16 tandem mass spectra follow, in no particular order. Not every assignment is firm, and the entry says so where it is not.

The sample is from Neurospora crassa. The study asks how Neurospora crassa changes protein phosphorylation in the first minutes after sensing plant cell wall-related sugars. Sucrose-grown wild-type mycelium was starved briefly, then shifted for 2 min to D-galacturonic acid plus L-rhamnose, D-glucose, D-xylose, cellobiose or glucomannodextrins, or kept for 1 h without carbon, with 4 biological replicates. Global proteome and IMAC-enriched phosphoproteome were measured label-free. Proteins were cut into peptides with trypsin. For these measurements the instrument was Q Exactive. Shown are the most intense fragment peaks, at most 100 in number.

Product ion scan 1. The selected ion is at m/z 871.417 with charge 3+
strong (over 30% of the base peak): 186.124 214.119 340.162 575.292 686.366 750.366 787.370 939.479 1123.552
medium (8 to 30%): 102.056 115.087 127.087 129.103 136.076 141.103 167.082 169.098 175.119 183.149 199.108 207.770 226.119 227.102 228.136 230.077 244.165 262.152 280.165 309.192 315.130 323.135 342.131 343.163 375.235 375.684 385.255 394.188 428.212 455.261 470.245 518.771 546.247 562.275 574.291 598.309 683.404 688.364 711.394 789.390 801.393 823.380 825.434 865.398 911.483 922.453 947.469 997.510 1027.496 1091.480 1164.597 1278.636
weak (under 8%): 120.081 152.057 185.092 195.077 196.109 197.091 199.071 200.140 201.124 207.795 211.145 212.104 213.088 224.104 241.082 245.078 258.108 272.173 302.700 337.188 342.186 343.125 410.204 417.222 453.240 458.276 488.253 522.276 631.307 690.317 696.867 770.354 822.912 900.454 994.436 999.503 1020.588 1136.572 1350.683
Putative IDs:
* RANQQLNNPQNIGS(ph)PLPDSAQNR: near certain, 99%
What each peak is:
m/z 175.119: y1
m/z 340.162: NPQ internal
m/z 342.186: b3
m/z 394.188: y7(2+)
m/z 417.222: y3
m/z 470.245: b4
m/z 488.253: y4
m/z 518.771: b9(2+)
m/z 562.275: y11-H3PO4(2+)
m/z 574.291: b10-NH3(2+)
m/z 575.292: y5
m/z 598.309: b5
m/z 631.307: b11-NH3(2+)
m/z 690.317: y6
m/z 711.394: b6
m/z 770.354: y7-NH3
m/z 787.370: y7
m/z 825.434: b7
m/z 900.454: y8
m/z 911.483: a8
m/z 922.453: b8-NH3
m/z 939.479: b8
m/z 997.510: y9
m/z 1123.552: y11-H3PO4
m/z 1164.597: b10
m/z 1278.636: b11
m/z 1350.683: y13-H3PO4

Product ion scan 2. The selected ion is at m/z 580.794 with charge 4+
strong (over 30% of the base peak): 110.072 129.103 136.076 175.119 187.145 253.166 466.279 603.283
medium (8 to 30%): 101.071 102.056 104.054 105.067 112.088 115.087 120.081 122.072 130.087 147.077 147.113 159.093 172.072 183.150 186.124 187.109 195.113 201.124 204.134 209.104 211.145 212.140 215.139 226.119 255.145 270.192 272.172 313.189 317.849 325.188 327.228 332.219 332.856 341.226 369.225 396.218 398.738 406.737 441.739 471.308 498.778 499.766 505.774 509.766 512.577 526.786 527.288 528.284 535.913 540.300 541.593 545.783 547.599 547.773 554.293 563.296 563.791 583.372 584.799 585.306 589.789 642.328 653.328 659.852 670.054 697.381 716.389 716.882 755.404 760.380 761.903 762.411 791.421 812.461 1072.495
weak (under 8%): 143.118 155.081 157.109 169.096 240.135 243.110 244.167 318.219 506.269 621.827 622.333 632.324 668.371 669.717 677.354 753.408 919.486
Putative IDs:
* RFAQRPGS(ph)PQPINPGSSSTKK: very likely, 90%
What each peak is:
m/z 101.071: immonium Q
m/z 112.088: immonium R-NH3
m/z 120.081: immonium F
m/z 129.103: y1-H2O
m/z 130.087: y1-NH3
m/z 147.113: y1
m/z 396.218: y8(2+)
m/z 441.739: b8-H3PO4(2+)
m/z 554.293: b10-H3PO4(2+)
m/z 603.283: b10(2+)
m/z 622.333: y12(2+)
m/z 677.354: y7-NH3
m/z 716.389: b13-H3PO4(2+)
m/z 791.421: y8

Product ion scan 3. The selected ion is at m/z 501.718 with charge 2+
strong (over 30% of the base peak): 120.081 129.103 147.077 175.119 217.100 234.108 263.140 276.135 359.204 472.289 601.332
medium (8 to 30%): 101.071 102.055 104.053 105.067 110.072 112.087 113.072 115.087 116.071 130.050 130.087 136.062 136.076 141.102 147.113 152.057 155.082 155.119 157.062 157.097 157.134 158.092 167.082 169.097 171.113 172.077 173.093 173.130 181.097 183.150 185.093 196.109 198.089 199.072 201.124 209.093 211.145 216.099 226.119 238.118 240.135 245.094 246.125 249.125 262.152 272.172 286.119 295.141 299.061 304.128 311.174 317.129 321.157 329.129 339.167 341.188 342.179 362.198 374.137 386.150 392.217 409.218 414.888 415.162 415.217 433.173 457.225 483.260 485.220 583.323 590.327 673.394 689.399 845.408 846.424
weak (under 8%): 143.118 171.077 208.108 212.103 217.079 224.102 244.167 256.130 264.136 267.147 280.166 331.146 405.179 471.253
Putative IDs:
* SS(ph)FELPSR: likely, 80%
* S(ph)SFELPSR: long shot, 20%
What each peak is, taking the likeliest candidate:
m/z 102.055: immonium E
m/z 112.087: immonium R-NH3
m/z 120.081: immonium F
m/z 157.062: b2-H3PO4
m/z 158.092: y1-NH3
m/z 175.119: y1
m/z 262.152: y2
m/z 304.128: b3-H3PO4
m/z 342.179: y3-NH3
m/z 359.204: y3
m/z 409.218: y7-H3PO4(2+)
m/z 433.173: b4-H3PO4
m/z 472.289: y4
m/z 583.323: y5-H2O
m/z 601.332: y5

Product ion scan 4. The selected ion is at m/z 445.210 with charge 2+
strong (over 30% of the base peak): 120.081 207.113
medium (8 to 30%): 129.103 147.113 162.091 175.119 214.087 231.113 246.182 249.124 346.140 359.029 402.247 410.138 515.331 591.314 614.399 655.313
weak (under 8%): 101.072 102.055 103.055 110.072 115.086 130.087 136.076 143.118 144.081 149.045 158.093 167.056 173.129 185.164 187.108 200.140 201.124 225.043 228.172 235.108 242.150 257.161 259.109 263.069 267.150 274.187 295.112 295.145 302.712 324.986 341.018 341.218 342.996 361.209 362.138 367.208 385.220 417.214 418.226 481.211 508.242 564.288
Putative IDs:
* SFFM(ox)DVK: near certain, 99%
What each peak is:
m/z 120.081: immonium F
m/z 129.103: y1-H2O
m/z 130.087: y1-NH3
m/z 147.113: y1
m/z 207.113: a2
m/z 228.172: y2-H2O
m/z 235.108: b2
m/z 246.182: y2
m/z 263.069: M(ox)D internal
m/z 267.150: FF-CO internal
m/z 295.112: FM(ox) internal
m/z 295.145: FF internal
m/z 361.209: y3
m/z 362.138: M(ox)DV internal
m/z 410.138: FM(ox)D internal
m/z 508.242: y4
m/z 591.314: y5-CH4SO
m/z 655.313: y5

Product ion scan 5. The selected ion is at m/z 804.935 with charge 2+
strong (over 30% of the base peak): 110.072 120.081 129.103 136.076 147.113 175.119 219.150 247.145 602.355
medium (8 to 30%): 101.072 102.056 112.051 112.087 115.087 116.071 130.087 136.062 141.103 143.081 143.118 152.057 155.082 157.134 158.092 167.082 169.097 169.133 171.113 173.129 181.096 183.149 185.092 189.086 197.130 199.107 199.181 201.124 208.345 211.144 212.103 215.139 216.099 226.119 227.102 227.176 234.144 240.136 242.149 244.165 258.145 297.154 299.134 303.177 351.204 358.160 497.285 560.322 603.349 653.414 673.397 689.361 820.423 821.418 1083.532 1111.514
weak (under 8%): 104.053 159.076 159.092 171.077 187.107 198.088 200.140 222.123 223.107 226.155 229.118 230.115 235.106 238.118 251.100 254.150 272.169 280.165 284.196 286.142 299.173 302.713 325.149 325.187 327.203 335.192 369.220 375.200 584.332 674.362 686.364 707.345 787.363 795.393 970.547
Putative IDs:
* FVLSGATLM(ox)APGLTSK: very likely, 90%
What each peak is:
m/z 104.053: immonium M
m/z 120.081: immonium F
m/z 129.103: y1-H2O
m/z 130.087: y1-NH3
m/z 147.113: y1
m/z 198.088: SGA-H2O internal
m/z 212.103: GAT-H2O internal
m/z 216.099: SGA internal
m/z 219.150: a2
m/z 226.119: APG internal
m/z 230.115: GAT internal
m/z 234.144: y2
m/z 240.136: LSG-H2O internal
m/z 247.145: b2
m/z 258.145: LSG internal
m/z 335.192: y3
m/z 584.332: y6-H2O
m/z 602.355: y6
m/z 673.397: y7
m/z 820.423: y8

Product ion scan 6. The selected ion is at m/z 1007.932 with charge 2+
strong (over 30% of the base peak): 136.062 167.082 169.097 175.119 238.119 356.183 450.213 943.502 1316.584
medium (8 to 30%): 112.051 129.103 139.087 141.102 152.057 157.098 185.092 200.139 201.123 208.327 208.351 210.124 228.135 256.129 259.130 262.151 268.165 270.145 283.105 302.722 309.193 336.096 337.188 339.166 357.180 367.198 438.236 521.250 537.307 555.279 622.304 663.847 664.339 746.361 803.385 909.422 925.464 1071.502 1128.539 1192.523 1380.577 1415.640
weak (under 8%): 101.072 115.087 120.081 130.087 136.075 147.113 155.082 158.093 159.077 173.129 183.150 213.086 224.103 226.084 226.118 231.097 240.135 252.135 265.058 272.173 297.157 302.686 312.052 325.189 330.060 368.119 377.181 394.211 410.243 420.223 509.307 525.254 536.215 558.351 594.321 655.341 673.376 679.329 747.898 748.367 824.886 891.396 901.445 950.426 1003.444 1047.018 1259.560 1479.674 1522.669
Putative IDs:
* SIS(ph)PAVGMGGQM(ox)GPQAGMSR: very likely, 95%
What each peak is:
m/z 101.072: immonium Q
m/z 158.093: y1-NH3
m/z 173.129: a2
m/z 175.119: y1
m/z 201.123: b2
m/z 228.135: AVG internal
m/z 262.151: y2
m/z 268.165: PAV internal
m/z 270.145: b3-H3PO4
m/z 297.157: PQA internal
m/z 325.189: PAVG internal
m/z 336.096: S(ph)PA internal
m/z 367.198: b4-H3PO4
m/z 368.119: b3
m/z 438.236: b5-H3PO4
m/z 450.213: y4
m/z 521.250: y5
m/z 536.215: b5
m/z 537.307: b6-H3PO4
m/z 594.321: b7-H3PO4
m/z 746.361: y7
m/z 803.385: y8
m/z 950.426: y9
m/z 1071.502: y11-CH4SO
m/z 1192.523: y12
m/z 1259.560: y13-CH4SO
m/z 1316.584: y14-CH4SO
m/z 1380.577: y14
m/z 1479.674: y15

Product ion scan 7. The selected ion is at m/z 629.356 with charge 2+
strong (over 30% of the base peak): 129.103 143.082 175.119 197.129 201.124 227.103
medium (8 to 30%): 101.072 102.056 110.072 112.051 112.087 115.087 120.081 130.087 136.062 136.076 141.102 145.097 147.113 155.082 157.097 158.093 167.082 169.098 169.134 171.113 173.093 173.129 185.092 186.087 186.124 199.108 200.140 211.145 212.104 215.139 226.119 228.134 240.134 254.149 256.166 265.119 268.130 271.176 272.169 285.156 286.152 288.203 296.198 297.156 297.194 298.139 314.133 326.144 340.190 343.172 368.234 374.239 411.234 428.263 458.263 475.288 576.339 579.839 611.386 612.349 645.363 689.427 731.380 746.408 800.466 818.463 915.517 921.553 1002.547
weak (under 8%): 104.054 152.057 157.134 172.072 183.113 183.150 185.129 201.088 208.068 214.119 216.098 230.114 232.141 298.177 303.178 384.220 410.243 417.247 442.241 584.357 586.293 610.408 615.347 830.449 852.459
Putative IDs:
* AALSPEITTNIK: near certain, 99%
What each peak is:
m/z 102.056: immonium E
m/z 115.087: a2
m/z 129.103: y1-H2O
m/z 130.087: y1-NH3
m/z 143.082: b2
m/z 147.113: y1
m/z 256.166: b3
m/z 374.239: y3
m/z 458.263: y8(2+)
m/z 475.288: y4
m/z 576.339: y5
m/z 689.427: y6
m/z 818.463: y7
m/z 915.517: y8
m/z 1002.547: y9

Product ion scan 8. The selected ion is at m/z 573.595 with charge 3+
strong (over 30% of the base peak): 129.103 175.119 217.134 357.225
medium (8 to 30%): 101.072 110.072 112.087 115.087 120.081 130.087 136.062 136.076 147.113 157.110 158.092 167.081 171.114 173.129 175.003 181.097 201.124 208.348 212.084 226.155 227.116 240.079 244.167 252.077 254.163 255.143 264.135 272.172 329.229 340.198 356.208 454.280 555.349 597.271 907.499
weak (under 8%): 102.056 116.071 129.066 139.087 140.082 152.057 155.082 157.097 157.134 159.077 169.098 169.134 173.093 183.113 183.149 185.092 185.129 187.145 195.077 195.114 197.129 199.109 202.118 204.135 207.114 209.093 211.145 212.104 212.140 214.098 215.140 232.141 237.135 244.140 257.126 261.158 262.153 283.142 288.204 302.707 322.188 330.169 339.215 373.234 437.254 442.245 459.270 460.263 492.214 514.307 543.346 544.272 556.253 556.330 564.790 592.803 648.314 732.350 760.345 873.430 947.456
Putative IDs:
* QQPT(ph)PPTSQHQHPR: very likely, 90%
What each peak is:
m/z 101.072: a1
m/z 110.072: immonium H
m/z 112.087: immonium R-NH3
m/z 157.110: y1-H2O
m/z 158.092: y1-NH3
m/z 175.119: y1
m/z 254.163: y2-H2O
m/z 255.143: y2-NH3
m/z 257.126: b2
m/z 272.172: y2
m/z 544.272: y9(2+)
m/z 592.803: y10(2+)
m/z 947.456: b9-H3PO4

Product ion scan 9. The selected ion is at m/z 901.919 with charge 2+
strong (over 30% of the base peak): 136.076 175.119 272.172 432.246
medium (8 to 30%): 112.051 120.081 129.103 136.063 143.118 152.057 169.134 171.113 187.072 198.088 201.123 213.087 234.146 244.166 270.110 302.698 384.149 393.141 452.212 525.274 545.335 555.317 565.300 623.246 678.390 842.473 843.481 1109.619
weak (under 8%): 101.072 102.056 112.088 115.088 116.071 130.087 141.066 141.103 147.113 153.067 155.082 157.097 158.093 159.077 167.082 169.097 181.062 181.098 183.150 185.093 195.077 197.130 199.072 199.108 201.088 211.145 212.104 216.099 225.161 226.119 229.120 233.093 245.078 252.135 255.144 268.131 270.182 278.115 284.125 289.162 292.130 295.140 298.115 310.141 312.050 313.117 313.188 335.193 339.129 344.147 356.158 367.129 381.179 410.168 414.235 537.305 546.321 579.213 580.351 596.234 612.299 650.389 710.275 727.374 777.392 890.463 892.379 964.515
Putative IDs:
* ADT(ph)NPDPPDAAIIPTSK: very likely, 90%
What each peak is:
m/z 129.103: y1-H2O
m/z 130.087: y1-NH3
m/z 147.113: y1
m/z 159.077: a2
m/z 187.072: b2
m/z 234.146: y2
m/z 270.110: b3-H3PO4
m/z 335.193: y3
m/z 384.149: b4-H3PO4
m/z 414.235: y4-H2O
m/z 432.246: y4
m/z 545.335: y5
m/z 555.317: y11(2+)
m/z 596.234: b6-H3PO4
m/z 1109.619: y11

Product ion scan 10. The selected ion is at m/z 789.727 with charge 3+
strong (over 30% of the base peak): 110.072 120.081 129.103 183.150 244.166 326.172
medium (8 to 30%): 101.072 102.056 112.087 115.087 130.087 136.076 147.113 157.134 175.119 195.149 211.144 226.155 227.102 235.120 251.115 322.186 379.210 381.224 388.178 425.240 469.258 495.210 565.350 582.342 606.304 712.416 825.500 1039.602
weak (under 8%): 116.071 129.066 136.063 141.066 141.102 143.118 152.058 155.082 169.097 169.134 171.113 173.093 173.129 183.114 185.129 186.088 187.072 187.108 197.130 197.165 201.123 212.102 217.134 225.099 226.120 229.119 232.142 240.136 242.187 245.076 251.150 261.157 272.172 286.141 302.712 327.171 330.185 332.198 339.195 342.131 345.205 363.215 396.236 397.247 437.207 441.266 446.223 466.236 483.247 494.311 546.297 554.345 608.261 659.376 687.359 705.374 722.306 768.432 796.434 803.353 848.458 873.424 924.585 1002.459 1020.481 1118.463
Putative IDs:
* (ac)-AHKSS(ph)AVADEPIDVLFALHPK: likely, 65%
* (ac)-AHKS(ph)SAVADEPIDVLFALHPK: long shot, 35%
What each peak is, taking the likeliest candidate:
m/z 102.056: immonium E
m/z 110.072: immonium H
m/z 120.081: immonium F
m/z 129.103: y1-H2O
m/z 130.087: y1-NH3
m/z 147.113: y1
m/z 226.155: y2-H2O
m/z 244.166: y2
m/z 251.115: b2
m/z 286.141: VAD internal
m/z 322.186: ALH internal
m/z 326.172: PID internal
m/z 332.198: LFA internal
m/z 342.131: DEP internal
m/z 363.215: y3-H2O
m/z 379.210: b3
m/z 381.224: y3
m/z 425.240: PIDV internal
m/z 446.223: b9-H3PO4(2+)
m/z 466.236: b4
m/z 469.258: FALH internal
m/z 494.311: y4
m/z 495.210: b9(2+)
m/z 565.350: y5
m/z 606.304: b6-H3PO4
m/z 608.261: b11(2+)
m/z 705.374: b7-H3PO4
m/z 712.416: y6
m/z 722.306: b13(2+)
m/z 803.353: b7
m/z 825.500: y7
m/z 924.585: y8
m/z 1020.481: b10-H3PO4
m/z 1039.602: y9
m/z 1118.463: b10

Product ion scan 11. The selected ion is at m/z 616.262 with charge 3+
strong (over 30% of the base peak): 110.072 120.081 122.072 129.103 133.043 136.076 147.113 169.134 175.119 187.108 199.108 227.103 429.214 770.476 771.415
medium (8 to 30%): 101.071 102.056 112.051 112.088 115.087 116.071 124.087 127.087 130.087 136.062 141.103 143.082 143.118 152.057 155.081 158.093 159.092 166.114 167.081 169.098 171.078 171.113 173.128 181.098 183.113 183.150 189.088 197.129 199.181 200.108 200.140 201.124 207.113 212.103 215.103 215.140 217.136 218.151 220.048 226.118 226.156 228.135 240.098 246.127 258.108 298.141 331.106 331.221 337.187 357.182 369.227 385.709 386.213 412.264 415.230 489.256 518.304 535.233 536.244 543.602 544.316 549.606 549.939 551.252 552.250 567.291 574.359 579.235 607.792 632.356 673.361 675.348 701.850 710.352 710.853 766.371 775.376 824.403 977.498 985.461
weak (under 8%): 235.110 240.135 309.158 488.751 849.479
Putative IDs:
* AAS(ph)EGHLEDAPENDRR: very likely, 90%
What each peak is:
m/z 102.056: immonium E
m/z 110.072: immonium H
m/z 112.088: immonium R-NH3
m/z 115.087: a2
m/z 143.082: b2
m/z 158.093: y1-NH3
m/z 166.114: y2(2+)
m/z 175.119: y1
m/z 212.103: b3-H3PO4
m/z 331.221: y2
m/z 429.214: y7(2+)
m/z 535.233: b6-H3PO4
m/z 551.252: y9(2+)
m/z 607.792: y10(2+)

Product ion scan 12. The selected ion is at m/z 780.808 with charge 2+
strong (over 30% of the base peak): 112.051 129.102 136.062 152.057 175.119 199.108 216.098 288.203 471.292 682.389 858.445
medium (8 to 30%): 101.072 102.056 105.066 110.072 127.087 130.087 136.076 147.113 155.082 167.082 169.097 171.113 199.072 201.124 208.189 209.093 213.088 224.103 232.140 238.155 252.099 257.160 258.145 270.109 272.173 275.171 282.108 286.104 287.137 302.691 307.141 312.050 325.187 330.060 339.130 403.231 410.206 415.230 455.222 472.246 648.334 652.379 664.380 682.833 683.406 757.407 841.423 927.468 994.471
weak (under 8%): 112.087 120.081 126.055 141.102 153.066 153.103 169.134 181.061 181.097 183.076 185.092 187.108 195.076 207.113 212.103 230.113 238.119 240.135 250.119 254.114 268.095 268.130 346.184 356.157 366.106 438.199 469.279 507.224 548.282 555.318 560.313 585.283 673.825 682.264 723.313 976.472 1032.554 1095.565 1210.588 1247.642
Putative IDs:
* GPDS(ph)VS(ph)PSNTLNGR: near certain, 99%
What each peak is:
m/z 112.087: immonium R-NH3
m/z 127.087: a2
m/z 155.082: b2
m/z 175.119: y1
m/z 232.140: y2
m/z 252.099: b3-H2O
m/z 270.109: b3
m/z 339.130: b4-H3PO4
m/z 346.184: y3
m/z 438.199: b5-H3PO4
m/z 560.313: y5
m/z 841.423: y8-NH3
m/z 858.445: y8
m/z 927.468: y9-H3PO4

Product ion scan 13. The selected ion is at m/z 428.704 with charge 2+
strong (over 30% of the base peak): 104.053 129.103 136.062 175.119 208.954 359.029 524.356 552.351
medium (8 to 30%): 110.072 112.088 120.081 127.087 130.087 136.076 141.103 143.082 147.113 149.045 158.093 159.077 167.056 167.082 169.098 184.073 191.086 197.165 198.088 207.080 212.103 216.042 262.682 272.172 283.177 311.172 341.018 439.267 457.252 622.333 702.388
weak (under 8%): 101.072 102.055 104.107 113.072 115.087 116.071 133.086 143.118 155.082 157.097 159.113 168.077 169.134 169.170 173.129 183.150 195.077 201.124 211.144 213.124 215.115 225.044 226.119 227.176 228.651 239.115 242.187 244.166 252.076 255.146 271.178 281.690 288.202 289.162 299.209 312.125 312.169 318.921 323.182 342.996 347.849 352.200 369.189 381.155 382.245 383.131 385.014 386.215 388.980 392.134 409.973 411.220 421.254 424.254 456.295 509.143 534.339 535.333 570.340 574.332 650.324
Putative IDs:
* KIGT(ph)GIMG: near certain, 99%
What each peak is:
m/z 104.053: immonium M
m/z 207.080: y2
m/z 242.187: b2
m/z 299.209: b3
m/z 382.245: b4-H3PO4
m/z 439.267: b5-H3PO4
m/z 552.351: b6-H3PO4
m/z 622.333: a6
m/z 650.324: b6

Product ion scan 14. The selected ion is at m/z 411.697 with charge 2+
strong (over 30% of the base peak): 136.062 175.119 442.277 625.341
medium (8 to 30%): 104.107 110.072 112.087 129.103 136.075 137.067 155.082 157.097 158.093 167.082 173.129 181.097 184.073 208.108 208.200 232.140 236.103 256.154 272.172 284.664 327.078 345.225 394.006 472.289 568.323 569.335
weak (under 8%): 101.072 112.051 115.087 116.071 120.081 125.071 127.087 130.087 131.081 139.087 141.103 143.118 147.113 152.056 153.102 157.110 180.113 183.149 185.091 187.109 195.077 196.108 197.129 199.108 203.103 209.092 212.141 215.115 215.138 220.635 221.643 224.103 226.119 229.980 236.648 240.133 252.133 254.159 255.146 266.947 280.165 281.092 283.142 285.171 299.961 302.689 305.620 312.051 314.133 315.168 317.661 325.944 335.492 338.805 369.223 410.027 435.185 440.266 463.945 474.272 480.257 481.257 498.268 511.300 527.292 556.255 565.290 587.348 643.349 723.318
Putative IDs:
* VGGS(ph)PLGR: near certain, 99%
What each peak is:
m/z 112.087: immonium R-NH3
m/z 129.103: a2
m/z 139.087: b2-H2O
m/z 157.097: b2
m/z 157.110: y1-H2O
m/z 158.093: y1-NH3
m/z 175.119: y1
m/z 196.108: b3-H2O
m/z 215.115: y2-NH3
m/z 221.643: y4(2+)
m/z 232.140: y2
m/z 256.154: y5-H3PO4(2+)
m/z 283.142: b4-H3PO4
m/z 284.664: y6-H3PO4(2+)
m/z 345.225: y3
m/z 442.277: y4
m/z 511.300: y5-H3PO4
m/z 568.323: y6-H3PO4
m/z 625.341: y7-H3PO4
m/z 723.318: y7

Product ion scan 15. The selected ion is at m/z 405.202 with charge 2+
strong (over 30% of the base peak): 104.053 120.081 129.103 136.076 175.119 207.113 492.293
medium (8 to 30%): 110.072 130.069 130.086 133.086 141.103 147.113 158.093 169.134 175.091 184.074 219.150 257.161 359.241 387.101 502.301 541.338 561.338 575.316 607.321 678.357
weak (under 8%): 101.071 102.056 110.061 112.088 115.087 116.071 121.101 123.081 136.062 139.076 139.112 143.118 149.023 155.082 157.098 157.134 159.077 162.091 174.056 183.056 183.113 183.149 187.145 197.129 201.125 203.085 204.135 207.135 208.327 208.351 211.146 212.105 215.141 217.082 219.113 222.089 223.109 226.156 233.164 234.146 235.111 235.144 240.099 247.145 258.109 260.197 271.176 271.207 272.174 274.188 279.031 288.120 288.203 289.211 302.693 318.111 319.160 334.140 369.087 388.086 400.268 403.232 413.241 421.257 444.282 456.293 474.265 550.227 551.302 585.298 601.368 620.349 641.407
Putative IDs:
* MADAFVR: near certain, 99%
What each peak is:
m/z 104.053: immonium M
m/z 112.088: immonium R-NH3
m/z 120.081: immonium F
m/z 158.093: y1-NH3
m/z 175.091: a2
m/z 175.119: y1
m/z 203.085: b2
m/z 257.161: y2-NH3
m/z 258.109: ADA internal
m/z 274.188: y2
m/z 318.111: b3
m/z 334.140: DAF internal
m/z 421.257: y3
m/z 492.293: y4
m/z 607.321: y5
m/z 678.357: y6

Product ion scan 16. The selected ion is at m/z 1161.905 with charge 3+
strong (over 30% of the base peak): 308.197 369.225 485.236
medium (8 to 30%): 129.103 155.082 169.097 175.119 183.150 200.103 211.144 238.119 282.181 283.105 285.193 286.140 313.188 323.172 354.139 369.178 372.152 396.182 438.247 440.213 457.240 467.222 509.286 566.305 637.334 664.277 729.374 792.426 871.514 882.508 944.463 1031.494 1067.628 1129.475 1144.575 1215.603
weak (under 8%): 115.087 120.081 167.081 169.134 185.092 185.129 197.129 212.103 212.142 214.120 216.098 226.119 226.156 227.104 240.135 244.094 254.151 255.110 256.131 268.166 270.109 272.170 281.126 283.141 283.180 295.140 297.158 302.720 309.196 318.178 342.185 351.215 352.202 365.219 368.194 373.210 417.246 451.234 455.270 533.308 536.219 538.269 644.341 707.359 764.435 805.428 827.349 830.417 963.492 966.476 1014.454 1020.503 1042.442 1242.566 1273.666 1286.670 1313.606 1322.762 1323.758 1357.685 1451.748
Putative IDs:
* GDAGALPPLPGAGSQSAGPGVSALAAALSNTYGAS(ph)PPR: very likely, 90%
What each peak is:
m/z 155.082: PG internal
m/z 175.119: y1
m/z 183.150: LP-CO internal
m/z 185.129: AL internal
m/z 200.103: AGA internal
m/z 211.144: LP internal
m/z 212.103: GPG internal
m/z 214.120: AAA internal
m/z 216.098: a3
m/z 226.119: PGA internal
m/z 244.094: b3
m/z 254.151: PGV internal
m/z 268.166: LPG internal
m/z 272.170: y2
m/z 282.181: ALP internal
m/z 283.105: b4-H2O
m/z 283.141: PGAG internal
m/z 308.197: LPP internal
m/z 313.188: AGAL internal
m/z 351.215: y3-H2O
m/z 352.202: y3-NH3
m/z 354.139: b5-H2O
m/z 365.219: PLPG internal
m/z 369.225: y3
m/z 372.152: b5
m/z 438.247: y4-H3PO4
m/z 457.240: a6
m/z 467.222: b6-H2O
m/z 485.236: b6
m/z 509.286: y5-H3PO4
m/z 533.308: PPLPGA internal
m/z 536.219: y4
m/z 566.305: y6-H3PO4
m/z 664.277: y6
m/z 729.374: y7-H3PO4
m/z 764.435: a9
m/z 792.426: b9
m/z 827.349: y7
m/z 830.417: y8-H3PO4
m/z 944.463: y9-H3PO4
m/z 1031.494: y10-H3PO4
m/z 1042.442: y9
m/z 1129.475: y10
m/z 1144.575: y11-H3PO4
m/z 1215.603: y12-H3PO4
m/z 1242.566: y11
m/z 1286.670: y13-H3PO4
m/z 1313.606: y12
m/z 1357.685: y14-H3PO4